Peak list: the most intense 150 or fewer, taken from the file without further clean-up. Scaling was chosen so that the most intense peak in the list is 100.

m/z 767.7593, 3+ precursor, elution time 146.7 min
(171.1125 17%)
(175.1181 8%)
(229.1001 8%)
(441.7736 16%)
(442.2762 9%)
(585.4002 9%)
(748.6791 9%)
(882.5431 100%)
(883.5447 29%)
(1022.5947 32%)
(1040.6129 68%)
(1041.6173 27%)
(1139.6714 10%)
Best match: AVLGMTAGGIGSFVGTPAEIALIR - highly likely
Modifications: none | Molecular formula: C103H173N27O30S | Mass error: -0.1 ppm | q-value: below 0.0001 | Protein match: Mitochondrial 2-oxoglutarate/malate carrier protein (misc-1, P90992) | Residues: 109-132 | Taxon: Caenorhabditis elegans | Neutral mass: 2300.256 Da | Order not shown by the fragments: A1-V2, L3-F13, G15-T16, P17-E19, I20-I23
Peak annotations: b(2) = 171.1125, y(1) = 175.1181, y(8)²⁺ = 441.7736, y(8)²⁺+i = 442.2762, y(5) = 585.4002, y(8) = 882.5431, y(8)+i = 883.5447, y(10)-H2O = 1022.5947, y(10) = 1040.6129, y(10)+i = 1041.6173, y(11) = 1139.6714

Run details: Organism of origin: Caenorhabditis elegans. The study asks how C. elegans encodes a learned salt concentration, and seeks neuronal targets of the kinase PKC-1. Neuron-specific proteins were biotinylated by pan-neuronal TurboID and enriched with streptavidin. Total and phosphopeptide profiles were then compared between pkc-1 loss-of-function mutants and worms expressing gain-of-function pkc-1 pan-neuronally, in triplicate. The sample: material: whole animals, neuronal proteins labelled by TurboID; genotype: pan-neuronal pkc-1(A160E) gain of function; pan-neuronal TurboID; time: young adult; extract: streptavidin-enriched proteins, total peptides. Digest: trypsin. Run on Q Exactive HF, fragmented with HCD.